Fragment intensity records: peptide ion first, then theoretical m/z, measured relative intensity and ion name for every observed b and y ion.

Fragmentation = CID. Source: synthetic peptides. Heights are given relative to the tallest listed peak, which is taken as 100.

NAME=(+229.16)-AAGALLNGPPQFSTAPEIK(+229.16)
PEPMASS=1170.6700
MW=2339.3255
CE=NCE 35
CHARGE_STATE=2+
m/z|intensidad|asignación
372.244|5|b(2)
376.276|20|y(1)
429.266|13|b(3)
489.360|16|y(2)
500.303|29|b(4)
613.387|48|b(5)
618.402|1|y(3)
715.455|100|y(4)
722.406|12|y(11)²⁺
726.471|44|b(6)
750.917|2|y(12)²⁺
786.492|23|y(5)
840.514|54|b(7)
887.540|14|y(6)
897.536|59|b(8)
956.541|2|y(16)²⁺
974.572|25|y(7)
985.051|2|y(17)²⁺
994.588|4|b(9)
1020.570|4|y(18)²⁺
1091.641|5|b(10)
1121.640|16|y(8)
1219.700|8|b(11)
1249.699|3|y(9)
1346.752|12|y(10)
1366.768|13|b(12)
1443.804|54|y(11)
1453.800|7|b(13)
1500.826|47|y(12)
1554.848|10|b(14)
1614.869|30|y(13)
1625.885|45|b(15)
1727.953|14|y(14)
1841.037|4|y(15)
1851.980|7|b(17)
1965.064|11|b(18)
1969.096|3|y(17)

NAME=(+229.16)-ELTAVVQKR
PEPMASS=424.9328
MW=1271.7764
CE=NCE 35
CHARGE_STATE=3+
m/z|intensidad|asignación
175.119|12|y(1)
216.140|2|y(3)²⁺
265.674|28|y(4)²⁺
303.214|18|y(2)
315.208|25|y(5)²⁺
350.727|22|y(6)²⁺
359.213|5|b(1)
401.251|6|y(7)²⁺
431.272|40|y(3)
457.793|3|y(8)²⁺
472.297|17|b(2)
530.341|100|y(4)
549.840|4|b(8)²⁺
573.345|21|b(3)
629.409|21|y(5)
644.382|78|b(4)
700.446|8|y(6)
743.450|32|b(5)
842.518|2|b(6)

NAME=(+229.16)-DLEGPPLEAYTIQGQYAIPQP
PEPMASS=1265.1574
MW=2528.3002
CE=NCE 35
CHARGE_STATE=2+
m/z|intensidad|asignación
454.266|11|y(4)
525.303|3|y(5)
587.324|14|b(3)
644.345|27|b(4)
688.366|10|y(6)
741.398|1|b(5)
816.425|4|y(7)
873.446|5|y(8)
951.535|15|b(7)
1001.505|38|y(9)
1080.578|25|b(8)
1114.589|8|y(10)
1151.615|19|b(9)
1215.637|18|y(11)
1314.678|44|b(10)
1378.700|4|y(12)
1415.726|22|b(11)
1449.737|5|y(13)
1528.810|100|b(12)
1578.780|3|y(14)
1656.868|33|b(13)
1713.890|5|b(14)
1841.948|11|b(15)
1885.969|3|y(17)
1942.991|4|y(18)

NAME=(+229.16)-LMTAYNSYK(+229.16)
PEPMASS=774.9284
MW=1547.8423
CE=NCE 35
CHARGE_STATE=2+
m/z|intensidad|asignación
343.254|59|b(1)
376.276|40|y(1)
474.295|55|b(2)
538.285|3|y(7)²⁺
539.339|31|y(2)
575.342|49|b(3)
603.805|12|y(8)²⁺
626.371|43|y(3)
646.380|59|b(4)
740.414|59|y(4)
809.443|42|b(5)
903.477|89|y(5)
923.486|37|b(6)
974.514|66|y(6)
1010.518|31|b(7)
1075.562|90|y(7)
1173.581|21|b(8)
1206.603|100|y(8)

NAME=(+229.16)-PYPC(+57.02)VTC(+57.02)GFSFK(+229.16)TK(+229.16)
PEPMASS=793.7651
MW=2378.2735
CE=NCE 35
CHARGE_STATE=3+
m/z|intensidad|asignación
376.276|11|y(1)
417.794|2|y(3)²⁺
477.323|9|y(2)
490.286|26|b(2)
491.328|10|y(4)²⁺
534.845|9|y(5)²⁺
587.339|1|b(3)
608.379|5|y(6)²⁺
636.889|15|y(7)²⁺
716.905|8|y(8)²⁺
747.370|8|b(4)
767.429|18|y(9)²⁺
816.963|4|y(10)²⁺
834.581|6|y(3)
846.438|9|b(5)
896.978|5|y(11)²⁺
945.505|100|y(12)²⁺
947.486|5|b(6)
951.986|8|b(12)²⁺
981.650|7|y(4)
1002.510|10|b(13)²⁺
1027.036|11|y(13)²⁺
1068.682|10|y(5)
1107.516|2|b(7)
1164.538|4|b(8)
1215.750|2|y(6)
1272.772|4|y(7)
1311.606|2|b(9)
1398.638|1|b(10)
1432.802|4|y(8)
1533.850|3|y(9)
1545.707|1|b(11)

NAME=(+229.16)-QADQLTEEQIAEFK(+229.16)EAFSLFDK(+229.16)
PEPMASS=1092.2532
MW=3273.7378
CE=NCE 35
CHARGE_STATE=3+
m/z|intensidad|asignación
358.229|9|b(1)
376.276|42|y(1)
429.266|4|b(2)
491.303|8|y(2)
528.800|4|y(7)²⁺
544.293|64|b(3)
638.371|15|y(3)
672.351|22|b(4)
751.455|8|y(4)
771.950|5|y(9)²⁺
785.435|20|b(5)
838.487|26|y(5)
845.484|11|y(10)²⁺
886.483|11|b(6)
910.006|5|y(11)²⁺
945.524|18|y(12)²⁺
985.556|30|y(6)
1002.066|41|y(13)²⁺
1015.526|14|b(7)
1045.562|35|b(14)²⁺
1056.593|50|y(7)
1066.096|19|y(14)²⁺
1110.083|38|b(15)²⁺
1130.617|19|y(15)²⁺
1144.568|18|b(8)
1145.602|32|b(16)²⁺
1185.635|18|y(8)
1195.138|12|y(16)²⁺
1219.136|32|b(17)²⁺
1245.662|39|y(17)²⁺
1262.652|18|b(18)²⁺
1272.627|18|b(9)
1302.204|9|y(18)²⁺
1319.194|12|b(19)²⁺
1366.233|84|y(19)²⁺
1385.711|16|b(10)
1392.729|18|b(20)²⁺
1423.747|24|y(20)²⁺
1450.242|100|b(21)²⁺
1456.748|15|b(11)
1459.265|47|y(21)²⁺
1542.893|9|y(9)
1585.791|15|b(12)
1689.962|8|y(10)
1732.859|4|b(13)
1819.004|7|y(11)
1890.041|7|y(12)